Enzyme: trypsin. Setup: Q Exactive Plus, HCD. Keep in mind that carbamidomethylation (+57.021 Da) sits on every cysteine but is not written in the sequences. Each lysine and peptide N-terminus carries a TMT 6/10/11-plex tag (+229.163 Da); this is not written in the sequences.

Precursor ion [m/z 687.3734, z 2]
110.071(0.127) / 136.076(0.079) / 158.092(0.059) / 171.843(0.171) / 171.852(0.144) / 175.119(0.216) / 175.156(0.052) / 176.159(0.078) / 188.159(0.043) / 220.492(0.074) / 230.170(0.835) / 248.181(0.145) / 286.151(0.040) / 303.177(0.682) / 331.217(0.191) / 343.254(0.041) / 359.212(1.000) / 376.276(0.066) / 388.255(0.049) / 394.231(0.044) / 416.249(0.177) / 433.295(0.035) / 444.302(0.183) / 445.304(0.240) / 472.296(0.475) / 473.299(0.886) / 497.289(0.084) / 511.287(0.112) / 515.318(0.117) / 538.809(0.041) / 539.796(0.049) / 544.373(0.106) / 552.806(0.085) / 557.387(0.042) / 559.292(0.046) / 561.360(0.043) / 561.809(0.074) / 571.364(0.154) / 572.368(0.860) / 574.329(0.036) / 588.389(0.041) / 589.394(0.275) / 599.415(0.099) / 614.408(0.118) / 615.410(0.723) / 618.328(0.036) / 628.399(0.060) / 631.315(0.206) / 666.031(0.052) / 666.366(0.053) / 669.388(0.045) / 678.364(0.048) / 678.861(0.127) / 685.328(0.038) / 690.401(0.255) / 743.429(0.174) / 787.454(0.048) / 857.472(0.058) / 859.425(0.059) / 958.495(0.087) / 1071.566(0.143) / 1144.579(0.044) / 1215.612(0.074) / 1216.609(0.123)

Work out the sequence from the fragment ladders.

The precursor's neutral mass is 1372.732 Da, given m/z 687.3734 and charge 2+.

In the y series, reading runs from the C-terminus and begins at water plus a proton (19.018):
y1 175.119: +156.101 = R
y 303.177: +128.058 = a mass that would fit Q, or A + G
y 631.315: +328.138 = unidentified residues
y 859.425: +228.110 = a mass that would fit D + L/I, or E + V, or M + P
y 958.495: +99.070 = V
Subtract the last y ion from the whole peptide (MH+): 415.24 = W with the terminal +229.16

Here is the b series, read from the N-terminus and starting from a proton (1.007):
b1 416.249: +415.242 = W with the terminal +229.16
b2 515.318: +99.069 = V
b3 628.399: +113.081 = L/I
b4 743.429: +115.030 = D
b5 857.472: +114.043 = N
b7 1071.566: +214.094 = a mass that would fit D + V
From the end of the b ladder to the whole peptide (MH+, less water): 284.16 = a mass that would fit Q + R

Combined: WVLDN<214.094><128.058>R. These steps give only the mass of each gap. L is written for L/I.

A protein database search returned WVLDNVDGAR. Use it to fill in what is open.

Gap 214.094 -> VD (214.095)
Gap 128.058 -> GA (128.059)
Its calculated mass is 1372.730 Da, and the precursor gives 1372.732.

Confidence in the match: near certain
Interpreted peaks:
y1-NH3 158.092
y1 175.119
whole tag 230.170
y3-NH3 286.151
y3 303.177
a1 388.255
b1 416.249
b2 515.318
b3 628.399
y6 631.315
precursor-H2O++ 678.364
precursor-NH3++ 678.861
b4 743.429
b5 857.472
y8 859.425
y9 958.495
b7 1071.566